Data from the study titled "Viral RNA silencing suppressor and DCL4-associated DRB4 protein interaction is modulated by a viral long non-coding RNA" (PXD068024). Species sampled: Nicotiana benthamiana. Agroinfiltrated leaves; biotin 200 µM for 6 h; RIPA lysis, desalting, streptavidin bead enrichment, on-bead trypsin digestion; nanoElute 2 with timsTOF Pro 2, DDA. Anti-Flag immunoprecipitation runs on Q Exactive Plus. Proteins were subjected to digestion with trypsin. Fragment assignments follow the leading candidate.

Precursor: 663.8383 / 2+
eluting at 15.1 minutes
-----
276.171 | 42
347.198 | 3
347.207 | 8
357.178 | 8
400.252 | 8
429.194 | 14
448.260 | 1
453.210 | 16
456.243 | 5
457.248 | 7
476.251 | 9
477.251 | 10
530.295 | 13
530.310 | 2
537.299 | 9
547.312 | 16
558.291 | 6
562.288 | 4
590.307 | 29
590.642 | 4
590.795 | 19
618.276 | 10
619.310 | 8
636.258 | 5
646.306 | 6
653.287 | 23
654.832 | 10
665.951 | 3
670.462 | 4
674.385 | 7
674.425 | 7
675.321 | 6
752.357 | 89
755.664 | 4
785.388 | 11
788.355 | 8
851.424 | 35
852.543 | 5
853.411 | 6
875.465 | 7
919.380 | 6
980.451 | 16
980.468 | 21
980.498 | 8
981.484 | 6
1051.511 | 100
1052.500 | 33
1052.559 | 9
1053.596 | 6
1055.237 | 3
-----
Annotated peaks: b2 (276.171), b3 (347.207), y3 (453.210), b4 (476.251), b5-NH3 (558.291), y10²⁺ (590.307), y5-NH3 (636.258), y5 (653.287), parent-H2O²⁺ (654.832), b6 (674.385), y6 (752.357), y7 (851.424), y8 (980.468), y9 (1051.511)
Best hit: FKAEVVEAYDR (99%)
Elemental formula: C60H91N15O19; Theoretical neutral mass: 1325.6616 Da; Matched intensity: 58%; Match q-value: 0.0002; Precursor neutral mass: 1325.662 Da; Order not fixed by the main ion series: E7-A8, Y9-R11